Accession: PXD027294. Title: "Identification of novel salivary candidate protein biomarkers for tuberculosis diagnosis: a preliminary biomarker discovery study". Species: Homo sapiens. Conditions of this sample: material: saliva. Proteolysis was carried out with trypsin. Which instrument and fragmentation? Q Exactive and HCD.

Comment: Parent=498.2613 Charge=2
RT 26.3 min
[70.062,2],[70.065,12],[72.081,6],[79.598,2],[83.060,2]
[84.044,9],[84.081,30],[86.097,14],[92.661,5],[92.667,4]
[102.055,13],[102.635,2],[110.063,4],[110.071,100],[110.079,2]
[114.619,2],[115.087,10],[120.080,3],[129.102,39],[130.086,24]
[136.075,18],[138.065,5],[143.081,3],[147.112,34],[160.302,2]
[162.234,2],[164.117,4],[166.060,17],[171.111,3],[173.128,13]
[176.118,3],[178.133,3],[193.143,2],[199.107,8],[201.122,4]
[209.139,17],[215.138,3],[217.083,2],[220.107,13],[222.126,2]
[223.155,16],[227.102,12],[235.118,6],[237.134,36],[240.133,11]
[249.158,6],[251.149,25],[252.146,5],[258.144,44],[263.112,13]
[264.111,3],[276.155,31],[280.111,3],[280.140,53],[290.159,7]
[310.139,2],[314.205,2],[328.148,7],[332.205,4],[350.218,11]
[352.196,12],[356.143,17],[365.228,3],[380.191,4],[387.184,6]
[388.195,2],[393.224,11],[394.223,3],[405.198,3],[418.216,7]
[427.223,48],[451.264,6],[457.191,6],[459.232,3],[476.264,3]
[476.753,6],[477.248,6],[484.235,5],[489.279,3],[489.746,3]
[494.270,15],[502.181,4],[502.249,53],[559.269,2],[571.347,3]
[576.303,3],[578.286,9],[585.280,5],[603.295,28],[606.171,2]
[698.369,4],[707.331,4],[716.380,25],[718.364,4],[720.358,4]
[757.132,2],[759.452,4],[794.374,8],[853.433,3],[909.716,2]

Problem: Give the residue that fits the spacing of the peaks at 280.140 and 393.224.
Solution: The observed gap, 113.084, agrees with the residue mass of leucine or isoleucine (L/I), 113.084.

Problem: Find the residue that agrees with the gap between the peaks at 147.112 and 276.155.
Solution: That is a gap of 129.043, so it matches glutamate (E) (residue mass 129.043).

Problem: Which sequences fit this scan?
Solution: (carb)-VHLTPEEK
Probability correct: 90%

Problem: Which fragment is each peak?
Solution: imm. H 110.071; b2+ 280.140; y4+ 502.249; y7++ 427.223; y2-H2O+ 258.144; y1-H2O+ 129.102; y1+ 147.112; y2+ 276.155; imm. K-NH3 84.081; y5+ 603.295; int(HL) 251.149; y6+ 716.380; y1-NH3+ 130.086; int(PEE) 356.143; int(HL-CO) 223.155; b4+ 494.270; imm. L/I 86.097; imm. E 102.055; int(HLT) 352.196; imm. P 70.065; int(PE) 227.102; b3+ 393.224; a1+ 115.087; imm. E-H2O 84.044; int(TP) 199.107; y7-H2O++ 418.216; int(TPE) 328.148; imm. V 72.081; y3-H2O+ 387.184; int(TPEE) 457.191; a2+ 252.146; y4-H2O+ 484.235; b6+ 720.358; y6-H2O+ 698.369; y3+ 405.198; b4-H2O+ 476.264; a3+ 365.228; int(TP-CO) 171.111; int(LT) 215.138; b1+ 143.081; y7+ 853.433; prec-NH3++ 489.746; int(TPE-H2O) 310.139

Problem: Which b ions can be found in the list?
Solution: b1, b2, b3, b4 and b6.

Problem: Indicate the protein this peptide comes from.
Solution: Hemoglobin subunit delta (HBD, P02042), residues 2 to 9 (other genes whose proteins hold it: 1).